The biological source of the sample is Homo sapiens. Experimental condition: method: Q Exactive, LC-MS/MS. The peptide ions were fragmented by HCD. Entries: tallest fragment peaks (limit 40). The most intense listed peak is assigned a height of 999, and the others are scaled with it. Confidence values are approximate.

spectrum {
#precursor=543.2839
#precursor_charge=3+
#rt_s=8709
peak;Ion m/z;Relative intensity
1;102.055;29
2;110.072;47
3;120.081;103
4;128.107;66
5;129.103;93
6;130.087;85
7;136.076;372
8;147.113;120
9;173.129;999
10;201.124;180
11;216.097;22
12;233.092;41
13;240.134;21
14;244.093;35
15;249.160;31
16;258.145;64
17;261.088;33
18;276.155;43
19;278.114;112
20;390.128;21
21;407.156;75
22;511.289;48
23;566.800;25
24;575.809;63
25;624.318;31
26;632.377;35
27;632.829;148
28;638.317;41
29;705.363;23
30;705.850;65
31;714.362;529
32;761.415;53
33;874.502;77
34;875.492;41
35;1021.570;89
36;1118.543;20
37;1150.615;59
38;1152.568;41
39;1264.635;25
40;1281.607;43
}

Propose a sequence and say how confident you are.
SIYNEFLERTVEK (confident, 99%)

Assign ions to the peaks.
y1 +K: 147.11
y2 +E: 276.16
y5 +RTV: 632.38
y6 +E: 761.42
y7 +L: 874.50
y8 +F: 1021.57
y8²⁺: 511.29
y9 +E: 1150.62
y9²⁺: 575.81
y10²⁺ +N: 632.83
y11²⁺ +Y: 714.36
b2 +SI: 201.12
b9: 1152.57
y1-H2O: 129.10
y1-NH3: 130.09
y2-H2O: 258.15
y9-H2O²⁺: 566.80
y10-NH3²⁺: 624.32
y11-H2O²⁺: 705.36
y11-NH3²⁺: 705.85
a2: 173.13
internal NE-CO: 216.10
internal NE: 244.09
internal YN: 278.11
internal YNE: 407.16
imm(E): 102.06
imm(F): 120.08
imm(Y): 136.08

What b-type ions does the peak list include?
b2 and b9.

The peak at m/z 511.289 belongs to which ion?
Identity of m/z 511.289: y8²⁺ - the last 8 residues (FLERTVEK), charge 2+.